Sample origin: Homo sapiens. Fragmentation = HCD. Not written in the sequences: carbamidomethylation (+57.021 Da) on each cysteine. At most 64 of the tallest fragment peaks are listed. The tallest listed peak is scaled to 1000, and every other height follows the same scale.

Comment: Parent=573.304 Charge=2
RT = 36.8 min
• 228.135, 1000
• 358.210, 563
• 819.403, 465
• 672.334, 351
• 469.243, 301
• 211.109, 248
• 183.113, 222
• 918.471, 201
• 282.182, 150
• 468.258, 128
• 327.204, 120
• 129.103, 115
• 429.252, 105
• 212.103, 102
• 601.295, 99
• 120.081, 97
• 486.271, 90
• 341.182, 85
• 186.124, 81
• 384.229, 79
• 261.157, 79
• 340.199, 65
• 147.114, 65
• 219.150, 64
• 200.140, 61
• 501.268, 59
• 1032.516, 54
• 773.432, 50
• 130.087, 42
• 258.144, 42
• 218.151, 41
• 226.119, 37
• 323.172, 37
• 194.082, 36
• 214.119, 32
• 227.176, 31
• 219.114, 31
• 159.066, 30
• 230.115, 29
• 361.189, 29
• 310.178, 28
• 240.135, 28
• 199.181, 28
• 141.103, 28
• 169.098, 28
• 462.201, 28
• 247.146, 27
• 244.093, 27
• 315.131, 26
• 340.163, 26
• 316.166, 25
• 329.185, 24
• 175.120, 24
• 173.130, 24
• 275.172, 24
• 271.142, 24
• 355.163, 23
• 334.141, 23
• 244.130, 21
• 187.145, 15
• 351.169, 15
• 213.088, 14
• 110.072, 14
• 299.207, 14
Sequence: LNVFADQPNK
Conf.: near certain
Next best: none in contention
Elemental formula: C51H80N14O16; Explained intensity: 79%; Taxon: Homo sapiens
Peaks accounted for: 120.08 (immonium F), 129.10 (y1-H2O), 130.09 (y1-NH3), 147.11 (y1), 186.12 (NV-CO internal), 200.14 (a2), 211.11 (b2-NH3), 212.10 (PN internal), 214.12 (NV internal), 219.11 (FA internal), 219.15 (VF-CO internal), 226.12 (QP internal), 228.14 (b2), 244.09 (DQ internal), 244.13 (y2-NH3), 247.15 (VF internal), 261.16 (y2), 299.21 (a3), 310.18 (b3-NH3), 315.13 (ADQ internal), 327.20 (b3), 334.14 (FAD internal), 340.16 (QPN internal), 340.20 (y3-H2O), 341.18 (y3-NH3), 358.21 (y3), 361.19 (NVF internal), 462.20 (FADQ internal), 468.26 (y4-H2O), 469.24 (y4-NH3), 486.27 (y4), 601.30 (y5), 672.33 (y6), 819.40 (y7), 918.47 (y8), 1032.52 (y9)